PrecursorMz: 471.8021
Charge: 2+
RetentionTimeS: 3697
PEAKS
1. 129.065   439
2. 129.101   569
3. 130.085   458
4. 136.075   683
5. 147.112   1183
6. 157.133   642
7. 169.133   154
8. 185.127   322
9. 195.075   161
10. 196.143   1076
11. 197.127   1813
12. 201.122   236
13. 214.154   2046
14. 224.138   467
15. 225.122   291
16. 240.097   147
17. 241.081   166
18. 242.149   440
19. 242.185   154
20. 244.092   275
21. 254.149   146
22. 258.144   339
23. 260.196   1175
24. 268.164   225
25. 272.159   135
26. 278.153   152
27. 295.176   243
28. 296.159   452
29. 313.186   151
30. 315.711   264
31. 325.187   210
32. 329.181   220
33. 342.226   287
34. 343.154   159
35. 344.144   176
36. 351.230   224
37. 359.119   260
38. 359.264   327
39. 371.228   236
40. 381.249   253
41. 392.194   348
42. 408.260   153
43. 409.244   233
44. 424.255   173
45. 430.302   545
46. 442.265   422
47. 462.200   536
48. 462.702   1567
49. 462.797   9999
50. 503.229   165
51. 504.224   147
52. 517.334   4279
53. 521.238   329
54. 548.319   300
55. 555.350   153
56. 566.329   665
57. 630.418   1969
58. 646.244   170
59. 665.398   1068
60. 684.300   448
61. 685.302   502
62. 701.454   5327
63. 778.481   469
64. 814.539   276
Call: QIALSAVLK
Certainty: 99%
Mods: none
Calculated monoisotopic mass: 941.5910 Da
Precursor error: -1.4 ppm
Share of listed intensity explained: 75%
Bonds covered: 8 of 8
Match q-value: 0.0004
Stretches of unproven order: none
Marked peaks: y1 at 147.11, y2 at 260.20, y3 at 359.26, y4 at 430.30, y5 at 517.33, y6 at 630.42, y6^2+ at 315.71, y7 at 701.45, y7^2+ at 351.23, y8 at 814.54, b2 at 242.15, b3 at 313.19, y1-18 at 129.10, y1-17 at 130.09, y2-18 at 242.19, y7-18^2+ at 342.23, b2-18 at 224.14, b2-17 at 225.12, b3-18 at 295.18, b3-17 at 296.16, b4-18 at 408.26, b4-17 at 409.24, b6-18 at 566.33, b7-18 at 665.40, b8-18 at 778.48, a2 at 214.15, p-18^2+ at 462.80, int IA-28 at 157.13, int IA at 185.13, int LS at 201.12, int ALS-18 at 254.15, int SAV at 258.14, int ALS at 272.16, int LSAV at 371.23

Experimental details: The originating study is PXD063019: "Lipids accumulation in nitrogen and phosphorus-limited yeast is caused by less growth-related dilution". Species listed for the study: Yarrowia lipolytica and Rhodotorula toruloides. Digestion of the proteins employed trypsin. Precursors were fragmented using HCD.